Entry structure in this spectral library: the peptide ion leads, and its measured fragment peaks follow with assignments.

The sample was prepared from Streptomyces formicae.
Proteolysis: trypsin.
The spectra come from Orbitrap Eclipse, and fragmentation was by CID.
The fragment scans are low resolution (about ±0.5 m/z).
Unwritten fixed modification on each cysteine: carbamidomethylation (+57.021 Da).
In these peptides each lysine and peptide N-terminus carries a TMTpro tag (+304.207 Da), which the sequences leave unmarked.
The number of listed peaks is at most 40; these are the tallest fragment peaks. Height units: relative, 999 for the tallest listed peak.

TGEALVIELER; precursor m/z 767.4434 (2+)
406.2 43 b1
417.2 91 y3
438.3 46
451.3 150
592.3 100 b3
641.2 56 y5-H2O
650.4 999
659.3 44 y5
663.3 80 b4
693.9 164
706.8 50
726.3 54
732.3 70
732.6 46
745.4 38
745.9 40
746.5 58
749.5 48
750.3 42
758.5 189
776.5 68 b5
871.5 44 y7
875.5 162 b6
942.6 92 y8
988.6 90 b7
1065.4 101
1083.4 58
1117.6 174 b8
1128.6 151 y10
1230.7 51 b9
1304.7 63
1359.7 170 b10
1372.7 103
1373.7 393
1374.7 166
1375.8 98
1376.8 406
1377.7 232
1378.7 191
1379.7 160
Probability: 99%

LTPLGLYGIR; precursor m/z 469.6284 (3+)
286.7 72
288.2 79 y2
294.7 70
299.7 238
308.7 445 b3^2
311.2 93 y5^2
339.7 215 y6^2
345.2 641 y3
346.2 80
351.3 61
365.2 253 b4^2
365.7 66
377.6 70
393.7 380 b5^2
394.1 93
413.2 109
433.3 147
441.2 69 b6-H2O^2
444.8 289 y8^2
445.2 132
450.3 829 b6^2
451.2 999
460.7 100
461.3 66
501.3 79 b2-H2O
508.3 805 y4
509.3 181 y4 13C
519.3 301 b2
531.8 578 b7^2
532.3 166
560.3 109 b8^2
560.8 59
621.4 97 y5
678.4 622 y6
679.4 122 y6 13C
729.5 153 b4
786.5 360 b5
787.5 85 b5 13C
825.4 148
899.6 131 b6
Probability: 99%

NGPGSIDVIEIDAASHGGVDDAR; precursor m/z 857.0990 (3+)
246.1 84 y2
361.2 82 y3
473.2 101 b7^2
476.2 86 y4 or b2
522.8 125 b8^2
528.2 85 y11^2
579.3 123 b9^2
643.8 72 b10^2
689.3 266 y7
826.4 156 y8
913.4 278 y9
914.3 82 y9 13C
931.9 96 b16-H2O^2
945.5 201 b7
984.4 156 y10
985.4 77 y10 13C
997.9 66 b18^2
1044.5 290 b8
1045.5 70 b8 13C
1047.4 88 y21^2 or b19^2
1055.4 122 y11
1105.1 197 b20^2
1105.6 152
1153.6 98 b21-H2O^2 or y12-NH3
1154.0 71
1157.7 194 b9
1162.6 999 b21^2
1163.1 768
1170.5 266 y12
1171.5 85 y12 13C
1198.5 101 b22^2
1205.0 91
1206.6 70
1207.0 153
1207.5 96
1208.0 113
1283.5 80 y13
1286.6 119 b10
1412.6 127 y14
1514.8 128 b12
Probability: 99%